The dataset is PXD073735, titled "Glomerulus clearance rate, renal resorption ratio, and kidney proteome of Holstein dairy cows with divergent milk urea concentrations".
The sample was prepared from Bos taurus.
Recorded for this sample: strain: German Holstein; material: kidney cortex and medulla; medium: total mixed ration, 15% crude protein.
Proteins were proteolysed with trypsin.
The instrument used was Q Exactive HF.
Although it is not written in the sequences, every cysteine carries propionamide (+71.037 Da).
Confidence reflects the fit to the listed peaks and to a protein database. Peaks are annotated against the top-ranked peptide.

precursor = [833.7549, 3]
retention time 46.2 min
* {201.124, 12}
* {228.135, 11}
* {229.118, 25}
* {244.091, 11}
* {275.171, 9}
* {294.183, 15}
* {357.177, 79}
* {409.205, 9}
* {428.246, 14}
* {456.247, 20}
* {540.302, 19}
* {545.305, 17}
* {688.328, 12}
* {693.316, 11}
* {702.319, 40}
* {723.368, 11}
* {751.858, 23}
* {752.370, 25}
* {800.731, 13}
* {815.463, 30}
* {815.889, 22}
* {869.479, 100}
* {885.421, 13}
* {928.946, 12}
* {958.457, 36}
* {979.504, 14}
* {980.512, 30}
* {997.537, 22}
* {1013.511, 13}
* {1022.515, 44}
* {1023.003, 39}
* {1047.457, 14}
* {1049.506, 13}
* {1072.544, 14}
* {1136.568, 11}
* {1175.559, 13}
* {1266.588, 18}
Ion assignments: 275.17 -> y2, 545.31 -> y5, 869.48 -> y8, 997.54 -> y9, 958.46 -> y17²⁺, 1022.52 -> y18²⁺, 800.73 -> y21³⁺, 229.12 -> b2, 357.18 -> b3, 456.25 -> b4, 1266.59 -> b11, 702.32 -> b12²⁺, 751.86 -> b13²⁺, 815.89 -> b14²⁺, 1013.51 -> b18²⁺, 980.51 -> y9-NH3, 540.30 -> y10-NH3²⁺, 693.32 -> b12-H2O²⁺, 201.12 -> a2, 228.14 -> int QV
Plausible peptides: {"VEQVKFDAMSMHVQPQVAAQQK": "99%"}
Modified residues: none; Theoretical neutral mass: 2498.2410 Da; Mass error: +0.7 ppm; Matched intensity: 68%; Cleavages seen: 12 of 21; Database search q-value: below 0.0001; Measured neutral mass: 2498.243 Da; Residues the ladder does not order: F6-M11, P15-V17, A19-Q20, Q21-K22